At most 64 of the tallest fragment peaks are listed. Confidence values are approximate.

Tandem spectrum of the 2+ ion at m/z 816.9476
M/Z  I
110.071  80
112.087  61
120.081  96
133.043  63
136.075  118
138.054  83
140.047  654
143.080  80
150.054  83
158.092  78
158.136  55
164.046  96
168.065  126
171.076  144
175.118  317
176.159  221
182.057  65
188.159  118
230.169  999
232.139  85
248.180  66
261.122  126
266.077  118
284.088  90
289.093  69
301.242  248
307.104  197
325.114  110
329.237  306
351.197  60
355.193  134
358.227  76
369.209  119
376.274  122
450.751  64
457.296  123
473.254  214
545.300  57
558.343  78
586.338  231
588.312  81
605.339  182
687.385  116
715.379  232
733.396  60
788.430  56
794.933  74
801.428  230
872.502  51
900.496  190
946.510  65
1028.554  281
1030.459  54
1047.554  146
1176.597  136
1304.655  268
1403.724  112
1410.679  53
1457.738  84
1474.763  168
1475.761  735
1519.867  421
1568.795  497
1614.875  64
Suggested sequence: [TMT6plex]-VQETNVQPYIGR
ID confidence: 99%
Chemical formula: C69[13C]4H118N19[15N]O22
Theoretical neutral mass: 1631.8834 Da
Mass error: -1.7 ppm
Matched intensity: 42%
Observed mass: 1631.881 Da
Termini: one end was not made by the enzyme
Peak identities: 230.169 -> intact tag; 175.118 -> y1; 329.237 -> b1; 1028.554 -> b7; 1304.655 -> y11; 301.242 -> a1; 586.338 -> b3; 801.428 -> b5; 900.496 -> b6; 605.339 -> y5; 1047.554 -> y9; 1176.597 -> y10; 457.296 -> b2; 136.075 -> Y immonium; 687.385 -> b4; 232.139 -> y2; 588.312 -> y5-17; 558.343 -> a3; 158.092 -> y1-17; 946.510 -> y8; 112.087 -> R-17 immonium; 733.396 -> y6; 872.502 -> a6

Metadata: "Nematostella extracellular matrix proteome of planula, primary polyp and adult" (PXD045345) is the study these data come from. The sample was taken from Nematostella vectensis. Sample details: material: decellularized mesoglea (extracellular matrix). Peptides were generated by digestion with trypsin. Instrument of acquisition: Q Exactive.